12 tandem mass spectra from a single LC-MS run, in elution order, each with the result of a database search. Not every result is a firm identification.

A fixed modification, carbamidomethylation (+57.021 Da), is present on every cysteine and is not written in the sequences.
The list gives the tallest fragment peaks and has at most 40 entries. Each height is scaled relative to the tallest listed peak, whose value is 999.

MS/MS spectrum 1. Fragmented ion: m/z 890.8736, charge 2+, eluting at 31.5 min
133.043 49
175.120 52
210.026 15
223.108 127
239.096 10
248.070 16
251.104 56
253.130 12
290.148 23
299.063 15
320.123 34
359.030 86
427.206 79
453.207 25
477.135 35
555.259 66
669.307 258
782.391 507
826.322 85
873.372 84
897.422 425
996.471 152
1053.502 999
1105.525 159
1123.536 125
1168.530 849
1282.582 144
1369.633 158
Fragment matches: 175.120 = y1 | 290.148 = y2 | 427.206 = y3 | 555.259 = y4 | 669.307 = y5 | 782.391 = y6 | 897.422 = y7 | 1053.502 = y9 | 1168.530 = y10 | 1282.582 = y11 | 1369.633 = y12 | 251.104 = b2 | 223.108 = a2 | 248.070 = internal-CS | 133.043 = Imm-C(cam)
Best candidate: SYCSNN(deam)GVDLNQHDR selected as M+1
How sure: 90%
Alternatives: none found
Modifications: deamidation on N6; Share of listed intensity explained: 82%; Backbone bonds with an ion: 12 of 14; From protein: Long-chain-fatty-acid--CoA ligase (CHLRE_13g566650v5, A0A2K3CZB0); Protein's organism: Chlamydomonas reinhardtii; Precursor neutral mass: 1779.733 Da (M+1 peak)

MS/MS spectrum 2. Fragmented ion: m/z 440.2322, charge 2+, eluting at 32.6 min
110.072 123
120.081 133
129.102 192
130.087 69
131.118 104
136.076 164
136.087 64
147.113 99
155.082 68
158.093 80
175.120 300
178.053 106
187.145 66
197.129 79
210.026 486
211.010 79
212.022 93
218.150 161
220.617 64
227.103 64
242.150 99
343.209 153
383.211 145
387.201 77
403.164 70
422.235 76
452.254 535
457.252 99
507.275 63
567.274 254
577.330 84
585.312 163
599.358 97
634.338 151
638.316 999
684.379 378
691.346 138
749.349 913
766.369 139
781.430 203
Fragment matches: 147.113 = y1 | 218.150 = y2 | 452.254 = y4 | 567.274 = y5 | 638.316 = y6 | 766.369 = y7 | 242.150 = b2 | 129.102 = y1-H2O | 130.087 = y1-NH3 | 749.349 = y7-NH3 | 120.081 = Imm-F
Best candidate: LQADSFAK
How sure: 99%
Alternatives: none found
Modifications: none; Mass error: +0.1 ppm; Share of listed intensity explained: 48%; Backbone bonds with an ion: 6 of 7; Precursor neutral mass: 878.450 Da

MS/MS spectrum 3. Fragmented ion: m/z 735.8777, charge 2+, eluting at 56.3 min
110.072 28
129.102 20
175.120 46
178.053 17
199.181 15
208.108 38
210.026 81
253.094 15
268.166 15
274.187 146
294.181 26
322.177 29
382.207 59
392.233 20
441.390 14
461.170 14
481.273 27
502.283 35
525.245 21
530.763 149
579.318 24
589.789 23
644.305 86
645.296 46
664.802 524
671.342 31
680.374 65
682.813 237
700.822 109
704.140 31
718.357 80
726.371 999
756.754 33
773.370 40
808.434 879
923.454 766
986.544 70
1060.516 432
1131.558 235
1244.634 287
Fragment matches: 175.120 = y1 | 680.374 = y6 | 808.434 = y8 | 923.454 = y9 | 1060.516 = y10 | 530.763 = y10(2+) | 1131.558 = y11 | 1244.634 = y12 | 671.342 = y13(2+) | 208.108 = b2-H2O | 322.177 = b3-NH3 | 392.233 = b4-H2O | 644.305 = b6-H2O | 645.296 = b6-NH3 | 773.370 = b8-NH3 | 726.371 = precursor-H2O(2+) | 253.094 = internal-HD | 110.072 = Imm-H
Best candidate: QPLAHDGAGTFSLR selected as M+1
How sure: 99%
Alternatives: none found
Modifications: none; Share of listed intensity explained: 72%; Backbone bonds with an ion: 8 of 13; From protein: Dolichyl-diphosphooligosaccharide--protein glycosyltransferase 48 kDa subunit (CHLRE_14g614100v5, A0A2K3CXI7); Protein's organism: Chlamydomonas reinhardtii; Precursor neutral mass: 1469.741 Da (M+1 peak)

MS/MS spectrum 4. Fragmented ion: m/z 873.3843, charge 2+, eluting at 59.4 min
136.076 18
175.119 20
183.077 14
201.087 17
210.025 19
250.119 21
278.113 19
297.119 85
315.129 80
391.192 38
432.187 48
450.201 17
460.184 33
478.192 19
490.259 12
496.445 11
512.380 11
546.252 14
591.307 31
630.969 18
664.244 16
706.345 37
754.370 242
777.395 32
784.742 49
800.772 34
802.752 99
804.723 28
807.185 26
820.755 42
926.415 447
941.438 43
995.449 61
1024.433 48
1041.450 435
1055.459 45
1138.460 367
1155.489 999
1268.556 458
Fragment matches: 175.119 = y1 | 391.192 = y3 | 490.259 = y4 | 591.307 = y5 | 754.370 = y6 | 926.415 = y8 | 1041.450 = y9 | 1155.489 = y10 | 1268.556 = y11 | 201.087 = b2 | 315.129 = b3 | 478.192 = b4 | 1024.433 = y9-NH3 | 1138.460 = y10-NH3 | 183.077 = b2-H2O | 297.119 = b3-H2O | 460.184 = b4-H2O | 450.201 = a4 | 250.119 = internal-NY-CO | 278.113 = internal-NY | 136.076 = Imm-Y
Best candidate: EANYLNN(deam)GDYTVSER
How sure: 99%
Alternatives: none found
Modifications: deamidation on N7; Mass error: +0.0 ppm; Share of listed intensity explained: 84%; Backbone bonds with an ion: 11 of 14; From protein: dolichyl-diphosphooligosaccharide--protein glycotransferase (CHLRE_07g330100v5, A0A2K3DJV9); Protein's organism: Chlamydomonas reinhardtii; Precursor neutral mass: 1744.754 Da

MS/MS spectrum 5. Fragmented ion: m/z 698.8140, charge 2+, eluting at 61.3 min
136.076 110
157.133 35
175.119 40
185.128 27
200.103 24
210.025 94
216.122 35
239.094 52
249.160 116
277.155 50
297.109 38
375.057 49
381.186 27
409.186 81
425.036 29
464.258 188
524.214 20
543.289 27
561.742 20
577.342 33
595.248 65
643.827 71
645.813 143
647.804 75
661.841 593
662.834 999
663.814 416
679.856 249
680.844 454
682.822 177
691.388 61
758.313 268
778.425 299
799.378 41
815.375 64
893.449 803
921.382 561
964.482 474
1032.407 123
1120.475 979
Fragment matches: 175.119 = y1 | 409.186 = y3 | 524.214 = y4 | 595.248 = y5 | 758.313 = y6 | 921.382 = y7 | 1120.475 = y9 | 277.155 = b2 | 1032.407 = y8-NH3 | 249.160 = a2 | 136.076 = Imm-Y
Best candidate: YIAQYYADM(diox)AR
How sure: 90%
Alternatives: none found
Modifications: dioxidation on M9; Mass error: +0.4 ppm; Share of listed intensity explained: 30%; Backbone bonds with an ion: 7 of 10; From protein: Uncharacterized protein (CHLRE_03g157700v5, A8J7H8); Protein's organism: Chlamydomonas reinhardtii; Precursor neutral mass: 1395.613 Da

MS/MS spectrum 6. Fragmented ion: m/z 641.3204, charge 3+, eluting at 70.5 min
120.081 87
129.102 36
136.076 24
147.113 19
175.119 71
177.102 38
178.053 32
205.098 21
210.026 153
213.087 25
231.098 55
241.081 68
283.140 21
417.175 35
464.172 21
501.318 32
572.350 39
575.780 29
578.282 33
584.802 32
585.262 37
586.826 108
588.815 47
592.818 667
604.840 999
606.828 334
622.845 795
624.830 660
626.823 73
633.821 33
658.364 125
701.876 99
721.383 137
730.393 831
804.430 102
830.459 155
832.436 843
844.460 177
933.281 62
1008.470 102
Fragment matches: 175.119 = y1 | 501.318 = y4 | 572.350 = y5 | 844.460 = y8 | 658.364 = y11(2+) | 701.876 = y12(2+) | 730.393 = y13(2+) | 832.436 = y15(2+) | 592.818 = y10-H2O(2+) | 721.383 = y13-H2O(2+) | 241.081 = b2-H2O | 231.098 = a2 | 177.102 = internal-GF-CO | 205.098 = internal-GF | 120.081 = Imm-F
Best candidate: EEGFGSLW(ox)RGNTANVIR
How sure: 70%
Alternatives: none found
Precursor neutral mass: 1920.939 Da

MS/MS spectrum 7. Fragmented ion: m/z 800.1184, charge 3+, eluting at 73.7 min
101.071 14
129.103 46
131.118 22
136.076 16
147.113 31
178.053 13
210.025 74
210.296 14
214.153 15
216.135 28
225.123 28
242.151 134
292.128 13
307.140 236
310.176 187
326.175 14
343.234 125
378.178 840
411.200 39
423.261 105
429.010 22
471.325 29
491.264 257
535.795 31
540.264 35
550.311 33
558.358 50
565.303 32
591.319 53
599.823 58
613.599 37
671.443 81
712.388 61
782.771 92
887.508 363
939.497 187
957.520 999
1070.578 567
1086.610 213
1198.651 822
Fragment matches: 147.113 = y1 | 343.234 = y3 | 471.325 = y4 | 558.358 = y5 | 671.443 = y6 | 887.508 = y8 | 1086.610 = y10 | 242.151 = b2 | 712.388 = b7 | 1070.578 = b11 | 535.795 = b11(2+) | 1198.651 = b12 | 599.823 = b12(2+) | 129.103 = y1-H2O | 225.123 = b2-NH3 | 939.497 = b10-H2O | 591.319 = b12-NH3(2+) | 214.153 = a2 | 216.135 = internal-SK | 101.071 = Imm-Q
Best candidate: LQGGEKVTGSLQLQATDLSKPVK selected as M+1
How sure: 99%
Alternatives: none found
Modifications: none; Share of listed intensity explained: 49%; Backbone bonds with an ion: 11 of 22; From protein: Uncharacterized protein (CHLRE_05g241950v5, A8I528); Protein's organism: Chlamydomonas reinhardtii; Precursor neutral mass: 2397.333 Da (M+1 peak)

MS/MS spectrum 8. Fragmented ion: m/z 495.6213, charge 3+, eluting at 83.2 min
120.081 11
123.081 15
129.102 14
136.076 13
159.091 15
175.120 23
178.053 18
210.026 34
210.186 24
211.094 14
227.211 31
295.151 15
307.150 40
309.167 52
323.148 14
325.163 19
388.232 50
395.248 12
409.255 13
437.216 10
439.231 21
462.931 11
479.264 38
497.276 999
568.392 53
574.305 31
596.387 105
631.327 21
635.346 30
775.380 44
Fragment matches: 175.120 = y1 | 388.232 = y4 | 574.305 = y5 | 631.327 = y6 | 775.380 = y8 | 596.387 = b5 | 568.392 = a5 | 159.091 = Imm-W
Best candidate: QRLVVLGSGWAAAR selected as M+1
How sure: 90%
Alternatives: none found
Modifications: none; Share of listed intensity explained: 19%; Backbone bonds with an ion: 6 of 13; From protein: NADH:ubiquinone reductase (non-electrogenic) (CHLRE_16g691552v5, A0A2K3CWA6); Protein's organism: Chlamydomonas reinhardtii; Precursor neutral mass: 1483.842 Da (M+1 peak)

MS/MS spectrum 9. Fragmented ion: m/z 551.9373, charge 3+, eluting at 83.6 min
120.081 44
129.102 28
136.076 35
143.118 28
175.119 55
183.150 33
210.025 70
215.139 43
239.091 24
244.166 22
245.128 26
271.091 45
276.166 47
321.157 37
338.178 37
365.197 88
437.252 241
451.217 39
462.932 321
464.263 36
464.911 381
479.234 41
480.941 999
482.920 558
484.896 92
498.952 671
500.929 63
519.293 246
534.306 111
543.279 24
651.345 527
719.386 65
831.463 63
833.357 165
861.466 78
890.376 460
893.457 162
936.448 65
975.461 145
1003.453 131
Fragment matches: 175.119 = y1 | 338.178 = y2 | 437.252 = y3 | 651.345 = y5 | 833.357 = b8 | 890.376 = b9 | 1003.453 = b10 | 321.157 = y2-NH3 | 975.461 = a10 | 120.081 = Imm-F | 136.076 = Imm-Y
Best candidate: GGGDRQFN(deam)GLVDVYR
How sure: 85%
Alternatives: none found
Modifications: deamidation on N8; Mass error: -0.4 ppm; Share of listed intensity explained: 30%; Backbone bonds with an ion: 6 of 14; From protein: ADP,ATP carrier protein (ABT, P27080); Protein's organism: Chlamydomonas reinhardtii; Precursor neutral mass: 1652.790 Da

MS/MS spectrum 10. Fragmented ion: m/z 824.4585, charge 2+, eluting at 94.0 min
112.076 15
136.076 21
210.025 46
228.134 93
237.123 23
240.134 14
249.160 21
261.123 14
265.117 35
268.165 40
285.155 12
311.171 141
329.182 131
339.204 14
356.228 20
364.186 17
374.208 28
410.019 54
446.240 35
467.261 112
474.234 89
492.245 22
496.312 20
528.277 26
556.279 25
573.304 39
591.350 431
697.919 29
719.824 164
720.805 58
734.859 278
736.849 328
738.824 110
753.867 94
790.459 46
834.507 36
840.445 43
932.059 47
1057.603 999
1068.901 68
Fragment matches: 591.350 = y5 | 1057.603 = y10 | 228.134 = b2 | 329.182 = b3 | 492.245 = b4 | 311.171 = b3-H2O | 474.234 = b4-H2O | 573.304 = b5-H2O | 237.123 = internal-TY-CO | 261.123 = internal-PY | 265.117 = internal-TY | 268.165 = internal-VPA | 339.204 = internal-PAVA | 364.186 = internal-TYV | 374.208 = internal-PYI | 467.261 = internal-PAVAQ | 136.076 = Imm-Y
Best candidate: AK(fo)TYVPAVAQPYIAK
How sure: 35%
Alternatives: none found
Precursor neutral mass: 1646.902 Da

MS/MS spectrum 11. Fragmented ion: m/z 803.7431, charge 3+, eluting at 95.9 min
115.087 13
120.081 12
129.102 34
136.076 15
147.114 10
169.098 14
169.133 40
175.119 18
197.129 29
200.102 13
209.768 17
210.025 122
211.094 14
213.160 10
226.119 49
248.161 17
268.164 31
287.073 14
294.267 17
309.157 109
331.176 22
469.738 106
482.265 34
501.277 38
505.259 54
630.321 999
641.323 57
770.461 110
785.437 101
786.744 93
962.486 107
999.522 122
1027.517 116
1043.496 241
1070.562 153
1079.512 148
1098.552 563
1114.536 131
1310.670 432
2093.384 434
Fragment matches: 147.114 = y1 | 248.161 = y2 | 482.265 = y4 | 1043.496 = y9 | 1114.536 = y10 | 1310.670 = y12 | 501.277 = b5 | 630.321 = b6 | 1027.517 = b10 | 1098.552 = b11 | 129.102 = y1-H2O | 469.738 = b9-H2O(2+) | 505.259 = b10-H2O(2+) | 999.522 = a10 | 1070.562 = a11 | 169.098 = internal-AP | 169.133 = internal-PV-CO | 197.129 = internal-PV | 226.119 = internal-PQ | 268.164 = internal-APV | 120.081 = Imm-F | 136.076 = Imm-Y
Best candidate: RTTAAEPQTAAPVAAEDVFAYTK selected as M+1
How sure: 90%
Alternatives: none found
Modifications: none; Share of listed intensity explained: 70%; Backbone bonds with an ion: 9 of 22; From protein: Light-harvesting complex stress-related protein 3.1, chloroplastic (LHCSR3.1, P0DO19); Protein's organism: Chlamydomonas reinhardtii; Precursor neutral mass: 2408.207 Da (M+1 peak)

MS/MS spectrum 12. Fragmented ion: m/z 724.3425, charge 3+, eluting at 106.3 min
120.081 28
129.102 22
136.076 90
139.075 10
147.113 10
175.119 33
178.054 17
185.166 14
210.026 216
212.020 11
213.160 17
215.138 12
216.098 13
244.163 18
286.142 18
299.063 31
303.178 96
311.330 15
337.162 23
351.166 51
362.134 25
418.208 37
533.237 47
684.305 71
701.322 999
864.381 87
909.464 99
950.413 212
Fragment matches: 175.119 = y1 | 303.178 = y3 | 418.208 = y4 | 533.237 = y5 | 701.322 = y7 | 351.166 = y7(2+) | 864.381 = y8 | 213.160 = b2 | 950.413 = b8 | 684.305 = y7-NH3 | 185.166 = a2 | 136.076 = Imm-Y
Best candidate: VLYNDETDLLEYPADDGAR selected as M+2
How sure: 90%
Alternatives: none found
Modifications: none; Share of listed intensity explained: 75%; Backbone bonds with an ion: 8 of 18; From protein: Uncharacterized protein (CHLRE_17g722750v5, A8J6H7); Protein's organism: Chlamydomonas reinhardtii; Precursor neutral mass: 2170.006 Da (M+2 peak)

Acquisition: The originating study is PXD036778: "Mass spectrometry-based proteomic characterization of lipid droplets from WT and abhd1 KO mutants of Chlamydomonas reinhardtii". Derived from Chlamydomonas reinhardtii. The peptides come from proteins digested with trypsin. Instrument | Q Exactive HF.